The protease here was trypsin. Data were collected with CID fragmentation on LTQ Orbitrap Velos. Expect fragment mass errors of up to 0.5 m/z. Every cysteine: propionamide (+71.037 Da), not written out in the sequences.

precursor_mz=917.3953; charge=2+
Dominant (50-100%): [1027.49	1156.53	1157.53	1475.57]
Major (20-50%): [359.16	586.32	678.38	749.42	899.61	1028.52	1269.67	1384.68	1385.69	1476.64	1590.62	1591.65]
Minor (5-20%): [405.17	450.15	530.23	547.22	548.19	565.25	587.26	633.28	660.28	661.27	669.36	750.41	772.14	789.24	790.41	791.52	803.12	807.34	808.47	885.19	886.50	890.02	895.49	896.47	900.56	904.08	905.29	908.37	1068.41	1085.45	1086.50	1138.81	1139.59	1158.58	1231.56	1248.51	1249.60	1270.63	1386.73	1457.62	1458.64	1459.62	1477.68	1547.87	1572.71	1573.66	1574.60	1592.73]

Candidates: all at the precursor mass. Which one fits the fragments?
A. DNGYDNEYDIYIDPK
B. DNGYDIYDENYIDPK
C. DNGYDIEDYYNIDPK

C

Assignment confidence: 99%
Marked peaks: 1156.53 -> y9, 1157.53 -> y9 13C, 1027.49 -> y8, 1475.57 -> b12, 1590.62 -> b13, 1384.68 -> y11, 1476.64 -> b12 13C, 1591.65 -> b13 13C, 749.42 -> y6, 1385.69 -> y11 13C, 1269.67 -> y10, 1028.52 -> y8 13C, 359.16 -> y3, 586.32 -> y5, 678.38 -> b6, 661.27 -> b6-NH3, 1458.64 -> b12-NH3, 1248.51 -> b10, 1085.45 -> b9, 1270.63 -> y10 13C, 1459.62 -> b12-NH3 13C, 790.41 -> b7-NH3, 803.12 -> y13^2, 548.19 -> b5-NH3, 1457.62 -> b12-H2O, 750.41 -> y6 13C, 1573.66 -> b13-NH3, 1249.60 -> b10 13C, 1068.41 -> b9-NH3, 660.28 -> b6-H2O, 807.34 -> b7, 895.49 -> y7-NH3, 1086.50 -> b9 13C, 565.25 -> b5, 908.37 -> prec-H2O^2, 1231.56 -> b10-NH3, 1572.71 -> b13-H2O, 450.15 -> b4, 547.22 -> b5-H2O, 587.26 -> y5 13C, 1547.87 -> y12, 905.29 -> b8-NH3, 1574.60 -> b13-NH3 13C, 808.47 -> b7 13C, 791.52 -> b7-NH3 13C, 789.24 -> b7-H2O